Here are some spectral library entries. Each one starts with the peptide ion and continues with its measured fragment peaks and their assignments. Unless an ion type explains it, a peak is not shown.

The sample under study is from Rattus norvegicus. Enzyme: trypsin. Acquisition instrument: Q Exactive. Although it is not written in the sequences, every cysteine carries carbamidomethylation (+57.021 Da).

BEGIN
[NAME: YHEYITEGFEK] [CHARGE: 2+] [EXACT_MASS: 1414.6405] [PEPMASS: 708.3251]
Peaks
120.080 | 21 [F immonium]
129.102 | 39 [y1-H2O]
130.086 | 13 [y1-NH3]
136.075 | 25 [Y immonium]
147.113 | 22 [y1]
258.143 | 14 [y2-H2O]
267.109 | 15 [internal HE]
273.132 | 30 [a2]
276.155 | 11 [y2]
301.127 | 100 [b2]
423.222 | 8 [y3]
430.169 | 41 [b3]
480.244 | 27 [y4]
609.279 | 13 [y5]
626.798 | 18 [y10++]
710.334 | 23 [y6]
823.419 | 16 [y7]
986.478 | 25 [y8]
1115.538 | 34 [y9]
END
Confidence: confident